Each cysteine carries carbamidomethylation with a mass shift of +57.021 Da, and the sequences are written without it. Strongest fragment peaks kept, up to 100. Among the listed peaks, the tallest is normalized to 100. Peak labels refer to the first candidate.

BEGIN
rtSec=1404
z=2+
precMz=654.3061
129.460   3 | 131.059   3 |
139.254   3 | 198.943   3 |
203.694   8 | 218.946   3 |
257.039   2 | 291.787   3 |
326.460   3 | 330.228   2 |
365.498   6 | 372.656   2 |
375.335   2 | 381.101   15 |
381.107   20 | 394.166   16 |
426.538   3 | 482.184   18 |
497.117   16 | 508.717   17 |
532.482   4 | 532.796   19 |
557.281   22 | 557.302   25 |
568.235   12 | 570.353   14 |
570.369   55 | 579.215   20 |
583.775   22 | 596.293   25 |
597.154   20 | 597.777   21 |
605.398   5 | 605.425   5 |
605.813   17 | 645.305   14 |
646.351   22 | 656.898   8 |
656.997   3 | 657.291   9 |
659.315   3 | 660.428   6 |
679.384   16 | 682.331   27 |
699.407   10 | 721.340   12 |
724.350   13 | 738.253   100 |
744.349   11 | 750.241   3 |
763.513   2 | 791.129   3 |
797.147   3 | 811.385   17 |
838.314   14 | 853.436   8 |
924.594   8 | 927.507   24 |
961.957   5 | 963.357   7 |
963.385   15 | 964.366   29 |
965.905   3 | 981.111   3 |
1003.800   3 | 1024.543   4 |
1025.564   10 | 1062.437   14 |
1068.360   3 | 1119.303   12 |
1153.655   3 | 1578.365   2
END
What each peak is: 381.101 b2; 482.184 b8^2; 532.796 y10^2; 570.369 y6; 645.305 parent-H2O^2; 699.407 y7; 738.253 b5; 927.507 y9; 963.357 b8; 1062.437 b9
Best candidate: Y(ph)HDIEPGAVVK
Reliability: near certain
Modifications: phosphorylation on Y1; Chemical formula: C56H87N14O20P; Monoisotopic mass: 1306.5959 Da; Precursor mass error: +1.4 ppm; Bonds covered: 6 of 10; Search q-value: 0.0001; From protein: Protein RRP5 homolog (PDCD11, Q14690); Species: Homo sapiens; Order not shown by the fragments: D3-I4, P6-A8, V10-K11

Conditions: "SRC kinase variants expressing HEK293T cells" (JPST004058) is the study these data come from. The sample analysed here came from Homo sapiens. Experimental condition: strain: HEK293T; material: cell lysate; extract: TiO2 phosphopeptide enrichment. Digestion of the proteins employed trypsin.